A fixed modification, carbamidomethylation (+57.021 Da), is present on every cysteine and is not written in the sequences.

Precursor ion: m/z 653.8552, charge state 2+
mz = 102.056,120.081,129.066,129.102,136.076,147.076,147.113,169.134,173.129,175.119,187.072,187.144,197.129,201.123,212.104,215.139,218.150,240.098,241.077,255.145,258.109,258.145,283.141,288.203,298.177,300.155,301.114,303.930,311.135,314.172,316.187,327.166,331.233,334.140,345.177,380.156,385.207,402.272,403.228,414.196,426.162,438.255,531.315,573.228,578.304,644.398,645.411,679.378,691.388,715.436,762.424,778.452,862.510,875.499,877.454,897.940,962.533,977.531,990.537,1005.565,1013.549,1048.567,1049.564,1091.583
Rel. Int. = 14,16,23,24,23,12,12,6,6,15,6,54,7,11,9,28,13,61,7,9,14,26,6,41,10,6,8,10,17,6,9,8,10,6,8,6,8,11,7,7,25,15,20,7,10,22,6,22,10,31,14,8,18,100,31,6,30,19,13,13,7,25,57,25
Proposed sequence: SGLSSPVYIDLR, 99%
Modifications: none
Calculated mass: 1305.6929 Da
Mass error: +2.3 ppm
Cleavages seen: 8 of 11
Protein match: Uridine 5'-monophosphate synthase (Umps, P13439)
Position in protein: 30-41
Protein's organism: Mus musculus
Observed mass: 1305.696 Da
Order not shown by the fragments: S1-L3, Y8-I9
Fragment matches:
175.12  y1
288.20  y2
403.23  y3
679.38  y5
778.45  y6
875.50  y7
438.26  y7²⁺
962.53  y8
1049.56  y9
258.15  b3
345.18  b4
327.17  b4-H2O
414.20  b5-H2O
385.21  internal-LSSP
136.08  Y immonium
Probable co-eluting peptide: EQADFAIEALAK, charge 2, m/z 653.34; its peaks: y1 147.11, y2 218.15, b2 258.11, y3 331.23, y4 402.27, y5 531.32, y6 644.40, y7 715.44, y8 862.51, y9 977.53, y10 1048.57

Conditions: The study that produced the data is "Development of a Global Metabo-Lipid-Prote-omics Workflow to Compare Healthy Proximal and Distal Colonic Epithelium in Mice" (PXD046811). This sample is of Mus musculus origin. MTBE/MeOH/NH4Cl extraction; protein pellet lysed in urea, reduced, alkylated, trypsin digested, C18 desalted; nanoLC Q Exactive HF-X, DDA, positive mode. Experimental condition: genotype: wild type; health: healthy. The digesting enzyme was trypsin. The mass spectrometer used was Q Exactive HF-X, with HCD as the fragmentation method.